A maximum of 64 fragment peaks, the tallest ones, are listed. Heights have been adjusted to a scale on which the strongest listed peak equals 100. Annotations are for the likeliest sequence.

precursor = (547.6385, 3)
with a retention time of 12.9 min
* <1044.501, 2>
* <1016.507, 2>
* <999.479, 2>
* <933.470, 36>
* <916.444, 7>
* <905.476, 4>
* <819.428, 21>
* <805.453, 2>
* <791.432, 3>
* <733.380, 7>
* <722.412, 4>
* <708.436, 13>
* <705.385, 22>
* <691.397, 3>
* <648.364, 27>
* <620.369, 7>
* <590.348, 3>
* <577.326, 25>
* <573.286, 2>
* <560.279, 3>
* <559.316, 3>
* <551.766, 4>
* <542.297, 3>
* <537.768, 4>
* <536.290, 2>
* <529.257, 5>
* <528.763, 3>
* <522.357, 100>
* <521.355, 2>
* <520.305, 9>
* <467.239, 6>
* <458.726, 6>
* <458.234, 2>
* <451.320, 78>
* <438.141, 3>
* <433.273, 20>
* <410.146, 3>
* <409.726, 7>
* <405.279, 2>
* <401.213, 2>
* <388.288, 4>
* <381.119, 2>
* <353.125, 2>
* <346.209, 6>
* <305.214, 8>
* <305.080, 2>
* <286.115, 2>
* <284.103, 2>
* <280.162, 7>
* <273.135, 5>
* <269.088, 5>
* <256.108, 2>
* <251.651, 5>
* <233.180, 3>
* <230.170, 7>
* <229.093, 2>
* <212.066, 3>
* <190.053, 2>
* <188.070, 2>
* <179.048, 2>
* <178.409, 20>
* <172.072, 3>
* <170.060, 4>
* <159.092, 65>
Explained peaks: imm W 159.092 | int GN 172.072 | int NN 229.093 | int GNN 286.115 | intact tag 305.214 | y3-NH3++ 346.209 | a1+ 405.279 | b1+ 433.273 | y1+ 451.320 | b2+ 520.305 | y2+ 522.357 | b3-H2O+ 559.316 | b3+ 577.326 | a4+ 620.369 | b4+ 648.364 | b5+ 705.385 | y3+ 708.436 | a6+ 791.432 | y4-NH3+ 805.453 | b6+ 819.428 | a7+ 905.476 | b7-NH3+ 916.444 | b7+ 933.470
Ranking: {"[TMTpro]-QSGAGNNWAK[TMTpro]": "99%"}
Molecular formula: C59[13C]14H115N17[15N]4O21; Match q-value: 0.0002; Measured neutral mass: 1639.894 Da; Cleavage: one end was not made by the enzyme; Stretches of unproven order: none

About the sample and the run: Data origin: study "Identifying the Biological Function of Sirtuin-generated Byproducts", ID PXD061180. Biological source: Homo sapiens. Recorded for this sample: strain: HCT116; material: cell lysate; extract: soluble fraction after 48-58 °C heat gradient; multiplexed treatments: water control, O-acetyl-ADP-ribose, ADP-ribose, nicotinamide, NAD, AMP (1 mM each). The proteins had been digested by trypsin. Precursors were fragmented using HCD; instrument: Orbitrap Fusion Lumos.